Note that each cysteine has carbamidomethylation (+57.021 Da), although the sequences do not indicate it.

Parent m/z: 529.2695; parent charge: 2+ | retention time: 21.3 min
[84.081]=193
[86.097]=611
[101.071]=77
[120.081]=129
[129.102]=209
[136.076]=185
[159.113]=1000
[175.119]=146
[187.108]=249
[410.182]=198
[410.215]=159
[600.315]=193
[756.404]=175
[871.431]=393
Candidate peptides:
1. SVDGVVYYR	very strong, 99%
Modifications: none | Formula: C48H72N12O15 | Precursor mass error: +0.4 ppm | Intensity explained: 60% | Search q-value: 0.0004 | Protein: Stomatin (STOM, P27105) | Position in protein: 117-125 | Taxon: Homo sapiens | Measured neutral mass: 1056.524 Da | Specificity: one end was not made by the enzyme
Fragment matches:
136.076: Y immonium
159.113: a2
175.119: y1
187.108: b2
600.315: y4
756.404: y6
871.431: y7

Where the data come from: In terms of species, the sample is from Homo sapiens. Quantitative label-free proteomics of neutrophil extracellular trap (NET) proteins released by ultra-pure neutrophils stimulated with PMA (NOX2-dependent) or the calcium ionophore A23187 (NOX2-independent) for 4 h. These runs hold NETs from three healthy donors, each stimulated with both agonists; the wider study also compares rheumatoid arthritis and lupus neutrophils. The sample: material: neutrophil extracellular trap proteins (nuclease-released); treatment: PMA (phorbol 12-myristate 13-acetate); dose: 50 nM; time: 4 h stimulation; medium: RPMI 1640 with 2% human AB serum. Protease: trypsin. What were the spectra measured on? Q Exactive.